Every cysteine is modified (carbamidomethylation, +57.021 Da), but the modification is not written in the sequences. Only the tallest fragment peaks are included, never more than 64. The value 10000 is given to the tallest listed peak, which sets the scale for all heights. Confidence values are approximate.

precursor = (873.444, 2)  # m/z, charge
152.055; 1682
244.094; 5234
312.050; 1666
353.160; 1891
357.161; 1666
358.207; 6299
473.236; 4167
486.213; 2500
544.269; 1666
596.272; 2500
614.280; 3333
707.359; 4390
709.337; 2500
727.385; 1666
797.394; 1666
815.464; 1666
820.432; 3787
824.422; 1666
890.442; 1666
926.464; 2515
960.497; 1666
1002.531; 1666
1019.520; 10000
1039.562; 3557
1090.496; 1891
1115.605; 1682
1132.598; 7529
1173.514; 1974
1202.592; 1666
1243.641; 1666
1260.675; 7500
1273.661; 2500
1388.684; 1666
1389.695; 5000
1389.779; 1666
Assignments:
b2 244.094
y3 358.207
y4 473.236
b4 486.213
y5 544.269
b5-H2O 596.272
b5 614.280
y7 820.432
b8 926.464
y9 1019.520
b9 1039.562
y10 1132.598
b10 1202.592
y11-NH3 1243.641
y11 1260.675
b11 1273.661
b12 1388.684
y12 1389.695
Suggested sequence: DQLEQLAQLYADPNK, 0.99
Mods: none
Molecular formula: C76H120N20O27
Theoretical neutral mass: 1744.8632 Da
Bond coverage: 10 of 14
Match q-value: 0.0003
Protein: Periplasmic nitrate reductase (napA, Q8XE47)
Location: 350-364

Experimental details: Material from Escherichia coli was analysed. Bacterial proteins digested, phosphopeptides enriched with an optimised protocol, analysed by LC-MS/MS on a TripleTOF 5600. Sample details: extract: phosphopeptide enrichment. For digestion, trypsin was used. The spectra were recorded on TripleTOF 5600.